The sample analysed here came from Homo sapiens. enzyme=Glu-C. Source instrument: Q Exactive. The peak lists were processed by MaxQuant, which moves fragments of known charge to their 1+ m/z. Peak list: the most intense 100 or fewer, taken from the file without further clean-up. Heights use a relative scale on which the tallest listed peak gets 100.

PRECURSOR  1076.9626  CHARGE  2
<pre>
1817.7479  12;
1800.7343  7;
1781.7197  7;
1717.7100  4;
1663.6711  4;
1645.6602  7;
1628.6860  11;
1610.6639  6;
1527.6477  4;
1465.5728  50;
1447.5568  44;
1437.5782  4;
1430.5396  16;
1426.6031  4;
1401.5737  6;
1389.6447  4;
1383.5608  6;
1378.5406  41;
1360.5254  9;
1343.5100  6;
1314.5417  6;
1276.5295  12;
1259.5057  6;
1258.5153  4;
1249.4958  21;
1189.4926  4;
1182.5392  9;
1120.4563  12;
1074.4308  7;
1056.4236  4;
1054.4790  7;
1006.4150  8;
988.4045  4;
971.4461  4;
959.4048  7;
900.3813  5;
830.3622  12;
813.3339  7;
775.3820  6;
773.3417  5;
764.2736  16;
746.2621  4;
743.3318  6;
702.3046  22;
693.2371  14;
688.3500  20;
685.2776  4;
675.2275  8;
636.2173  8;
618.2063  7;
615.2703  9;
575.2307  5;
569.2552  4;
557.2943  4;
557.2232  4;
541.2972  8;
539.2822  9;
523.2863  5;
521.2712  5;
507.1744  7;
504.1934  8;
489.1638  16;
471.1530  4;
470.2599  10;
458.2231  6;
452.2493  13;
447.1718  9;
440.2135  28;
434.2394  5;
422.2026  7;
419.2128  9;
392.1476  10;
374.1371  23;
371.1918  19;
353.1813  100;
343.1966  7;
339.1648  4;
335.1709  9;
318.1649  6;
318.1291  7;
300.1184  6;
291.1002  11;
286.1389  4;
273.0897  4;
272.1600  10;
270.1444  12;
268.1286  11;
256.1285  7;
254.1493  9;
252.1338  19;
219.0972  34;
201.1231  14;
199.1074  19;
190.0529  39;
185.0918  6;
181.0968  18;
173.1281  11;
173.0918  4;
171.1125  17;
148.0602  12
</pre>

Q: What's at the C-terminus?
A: The residue is glutamate (E).

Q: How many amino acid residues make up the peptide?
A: Peptide length = 20 residues.

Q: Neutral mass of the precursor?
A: (m/z − 1.00728) × 2 = 2151.911 Da.

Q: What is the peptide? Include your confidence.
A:
1. [Acetyl]-M[Oxidation]TTDEGAKNNEESPTATVAE, 0.99

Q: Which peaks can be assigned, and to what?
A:
1465.5728 b13
1447.5568 b13-H2O
1378.5406 b12
190.0529 b1
219.0972 y2
374.1371 b3-H2O
1249.4958 b11
688.3500 y7
371.1918 PTAT internal
199.1074 PT internal
252.1338 PTA-H2O internal
181.0968 PT-H2O internal
171.1125 VA internal
489.1638 b4-H2O
764.2736 b7
693.2371 b6
201.1231 TV internal
1817.7479 b17-H2O
148.0602 y1
270.1444 PTA internal
1120.4563 b10
173.1281 TV-CO internal
268.1286 SPT-H2O internal
291.1002 b2
392.1476 b3
272.1600 ATV internal
470.2599 PTATV internal
447.1718 TTDE internal
419.2128 y4
1360.5254 b12-H2O
254.1493 ATV-H2O internal
1006.4150 b9
675.2275 b6-H2O
541.2972 PTATVA internal
636.2173 b5
959.4048 b18-NH3^2
1645.6602 b15-H2O
507.1744 b4
618.2063 b5-H2O
343.1966 ATVA internal
318.1291 TTD internal
185.0918 SP internal
318.1649 y3
1401.5737 b13-CH4SO
300.1184 TTD-H2O internal
1314.5417 b12-CH4SO
775.3820 y8
746.2621 b7-H2O
1663.6711 b15
173.0918 TA internal
1437.5782 a13
286.1389 SPT internal
988.4045 b9-H2O
273.0897 b2-H2O
1389.6447 y13

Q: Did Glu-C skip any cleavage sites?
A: The missed-cleavage count is 3, with no cut after E5, E11 and E12.